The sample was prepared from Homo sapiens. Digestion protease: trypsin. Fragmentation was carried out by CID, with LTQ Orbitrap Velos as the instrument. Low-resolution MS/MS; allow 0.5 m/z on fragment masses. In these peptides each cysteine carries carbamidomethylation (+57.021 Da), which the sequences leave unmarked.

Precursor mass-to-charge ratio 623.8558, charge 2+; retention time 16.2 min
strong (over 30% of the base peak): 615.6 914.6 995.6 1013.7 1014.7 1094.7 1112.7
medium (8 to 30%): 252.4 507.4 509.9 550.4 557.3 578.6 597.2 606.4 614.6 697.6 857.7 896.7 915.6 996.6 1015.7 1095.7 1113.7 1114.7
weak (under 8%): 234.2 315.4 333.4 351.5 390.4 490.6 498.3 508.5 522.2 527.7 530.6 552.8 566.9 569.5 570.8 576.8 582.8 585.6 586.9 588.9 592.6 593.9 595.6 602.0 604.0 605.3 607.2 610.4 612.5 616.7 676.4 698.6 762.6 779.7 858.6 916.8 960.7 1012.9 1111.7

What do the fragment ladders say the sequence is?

The precursor is at m/z 623.8558, its charge is 2+, and its neutral mass is 1245.697 Da.

With water plus a proton (19.018) as the starting point, the y ladder from the C-terminus reads:
y ion 252.4: +233.4 = an unresolved gap
y ion 351.5: +99.1 = V
y ion 697.6: +346.1 = a gap, perhaps C(+57.02) + W
y ion 857.7: +160.1 = C(+57.02)
y ion 914.6: +56.9 = G
y ion 1013.7: +99.1 = V
y ion 1112.7: +99.0 = V
Final y -> MH+: 134.0 = an unresolved gap

We read the b series from the N-terminus, starting from a proton (1.007):
b ion 390.4: +389.4 = an unresolved gap
b ion 550.4: +160.0 = C(+57.02)
b ion 896.7: +346.3 = a gap, perhaps C(+57.02) + W
b ion 995.6: +98.9 = V
b ion 1094.7: +99.1 = V
Last b ion to MH+ minus water: 134.0 = an unresolved gap

Sequence with mass gaps: {134.0}VVGC{346.3}VV{134.0}.

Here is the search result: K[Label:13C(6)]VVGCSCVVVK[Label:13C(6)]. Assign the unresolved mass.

- K[Label:13C(6)]: calculated 134.115, observed 134.0
- SC[Carbamidomethyl]V: calculated 346.131, observed 346.3
- K[Label:13C(6)]: calculated 134.115, observed 134.0
The whole peptide comes to 1245.698 Da, against 1245.697 measured.

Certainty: firm, 99%
Explained peaks: 1013.7 -> y(9) | 914.6 -> y(8) | 1094.7 -> b(10) | 995.6 -> b(9) | 1014.7 -> y(9) M+1 | 1112.7 -> y(10) | 915.6 -> y(8) M+1 | 1113.7 -> y(10) M+1 | 896.7 -> b(8) | 857.7 -> y(7) | 550.4 -> b(5) | 507.4 -> y(9)++ | 697.6 -> y(6) | 557.3 -> y(10)++ | 252.4 -> y(2) | 315.4 -> b(3)-H2O | 390.4 -> b(4) | 351.5 -> y(3) | 858.6 -> y(7) M+1